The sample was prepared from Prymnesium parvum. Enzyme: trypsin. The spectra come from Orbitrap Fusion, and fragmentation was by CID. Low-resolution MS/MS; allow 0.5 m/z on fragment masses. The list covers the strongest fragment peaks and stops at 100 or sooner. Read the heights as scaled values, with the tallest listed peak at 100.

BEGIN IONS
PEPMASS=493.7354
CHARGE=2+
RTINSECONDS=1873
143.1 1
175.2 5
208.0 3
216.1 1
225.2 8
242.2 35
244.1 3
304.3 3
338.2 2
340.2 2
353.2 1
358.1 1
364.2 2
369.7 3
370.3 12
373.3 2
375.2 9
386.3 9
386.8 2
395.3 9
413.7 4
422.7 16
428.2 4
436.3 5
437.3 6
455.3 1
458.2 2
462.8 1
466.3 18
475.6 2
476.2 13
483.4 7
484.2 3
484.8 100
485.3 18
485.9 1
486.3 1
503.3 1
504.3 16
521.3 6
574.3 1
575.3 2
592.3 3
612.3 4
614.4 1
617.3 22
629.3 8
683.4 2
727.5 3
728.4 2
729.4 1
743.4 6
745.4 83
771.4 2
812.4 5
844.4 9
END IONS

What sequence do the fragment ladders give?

The precursor is at m/z 493.7354, its charge is 2+, and its neutral mass is 985.456 Da.

For the y series, read from the C-terminus and start from water plus a proton (19.018):
y1 175.2: +156.2 = R
y3 395.3: +220.1 = maybe G + Y; order not shown
y4 466.3: +71.0 = A
y5 629.3: +163.0 = Y
y6 743.4: +114.1 = N
y7 844.4: +101.0 = T
From the last y ion to the whole peptide (MH+): 142.1 = a gap consistent with A + A

b series, N-terminal end first, starting from the mass of a proton (1.007):
b(n) 244.1: +243.1 = maybe D + K/Q, or E + N, or G + W, or R + S; order not shown
b(n) 521.3: +277.2 = maybe N + Y; order not shown
b(n) 592.3: +71.0 = A
b(n) 812.4: +220.1 = maybe G + Y; order not shown
Step from the final b ion to the whole peptide (MH+ - H2O): 156.1 = R

That gives [142.1 Da]TNYA[220.1 Da]R; these steps do not settle the rest.

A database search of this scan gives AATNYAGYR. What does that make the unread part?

142.1: AA, 142.074 by calculation
220.1: GY, 220.085 by calculation
Whole peptide: calculated 985.462 Da, measured 985.456.

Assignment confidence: confident, 99%
Assignments: 175.2 = y1 | 395.3 = y3 | 466.3 = y4 | 629.3 = y5 | 743.4 = y6 | 844.4 = y7 | 422.7 = y7^2+ | 244.1 = b3 | 521.3 = b5 | 592.3 = b6 | 812.4 = b8 | 612.3 = y5-NH3 | 413.7 = y7-H2O^2+ | 504.3 = b5-NH3 | 484.8 = parent-H2O^2+